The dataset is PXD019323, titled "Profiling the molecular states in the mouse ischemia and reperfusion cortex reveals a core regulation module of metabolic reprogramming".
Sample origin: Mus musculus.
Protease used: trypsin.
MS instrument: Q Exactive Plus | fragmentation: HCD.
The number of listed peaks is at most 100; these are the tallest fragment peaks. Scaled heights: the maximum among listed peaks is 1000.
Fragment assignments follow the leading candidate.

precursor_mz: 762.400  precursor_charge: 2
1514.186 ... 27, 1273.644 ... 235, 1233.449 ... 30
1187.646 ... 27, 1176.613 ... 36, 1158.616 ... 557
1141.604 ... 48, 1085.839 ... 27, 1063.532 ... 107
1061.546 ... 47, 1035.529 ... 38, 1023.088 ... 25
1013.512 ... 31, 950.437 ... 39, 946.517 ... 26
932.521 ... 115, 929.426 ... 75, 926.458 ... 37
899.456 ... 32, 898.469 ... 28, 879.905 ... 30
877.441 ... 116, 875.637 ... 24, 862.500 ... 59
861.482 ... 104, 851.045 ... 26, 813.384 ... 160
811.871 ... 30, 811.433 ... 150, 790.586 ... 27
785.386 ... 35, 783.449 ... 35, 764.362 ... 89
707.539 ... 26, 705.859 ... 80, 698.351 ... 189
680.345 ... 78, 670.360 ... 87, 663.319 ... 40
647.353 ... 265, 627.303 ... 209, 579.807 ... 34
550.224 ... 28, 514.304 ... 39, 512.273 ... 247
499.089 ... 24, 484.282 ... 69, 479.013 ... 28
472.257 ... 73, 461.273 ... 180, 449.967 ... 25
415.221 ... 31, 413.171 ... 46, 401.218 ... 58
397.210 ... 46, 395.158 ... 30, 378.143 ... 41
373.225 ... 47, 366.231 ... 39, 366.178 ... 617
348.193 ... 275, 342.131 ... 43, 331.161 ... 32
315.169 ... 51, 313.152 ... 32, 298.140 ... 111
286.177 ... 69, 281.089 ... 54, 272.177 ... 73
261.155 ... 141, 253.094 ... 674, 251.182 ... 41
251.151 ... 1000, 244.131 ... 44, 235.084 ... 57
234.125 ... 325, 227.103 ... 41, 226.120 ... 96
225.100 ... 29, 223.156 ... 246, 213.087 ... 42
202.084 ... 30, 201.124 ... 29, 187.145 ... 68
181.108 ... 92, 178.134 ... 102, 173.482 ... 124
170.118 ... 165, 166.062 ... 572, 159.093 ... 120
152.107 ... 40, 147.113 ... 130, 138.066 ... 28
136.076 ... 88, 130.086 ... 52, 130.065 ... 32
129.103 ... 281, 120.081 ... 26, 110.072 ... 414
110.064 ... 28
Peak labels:
110.07 → H immonium
129.10 → y1-H2O
130.09 → y1-NH3
147.11 → y1
159.09 → W immonium
201.12 → int(IS)
202.08 → int(SN)
213.09 → int(DP)
223.16 → a2
225.10 → int(HD-CO)
227.10 → int(PE)
244.13 → y2-NH3
251.15 → b2
253.09 → int(HD)
261.16 → y2
286.18 → int(AK(hib))
298.14 → int(PEA)
315.17 → int(ISN)
331.16 → y3-NH3
342.13 → int(DPE)
348.19 → y3
366.18 → b3
373.23 → int(K(hib)W-CO)
397.21 → int(EAK(hib)-H2O)
401.22 → int(K(hib)W)
413.17 → int(DPEA)
415.22 → int(EAK(hib))
461.27 → y4
472.26 → int(AK(hib)W)
512.27 → int(PEAK(hib))
514.30 → int(K(hib)WI)
579.81 → y9++
647.35 → y5
663.32 → b6
680.35 → b11-H2O++
698.35 → int(PEAK(hib)W)
705.86 → y11++
811.43 → int(PEAK(hib)WI)
861.48 → y6
877.44 → b7
932.52 → y7
1035.53 → a8
1061.55 → y8
1063.53 → b8
1141.60 → y9-NH3
1158.62 → y9
1176.61 → b9
1273.64 → y10
Likeliest peptide: IHDPEAK(hib)WISNK (prob. 90%)
Molecular formula: C69H106N18O21
Theoretical neutral mass: 1522.7780 Da
Share of listed intensity explained: 68%
Protein match: A-type potassium channel modulatory protein DPP6 (Dpp6, Q9Z218)
Residues: 82-93
Order not fixed by the main ion series: none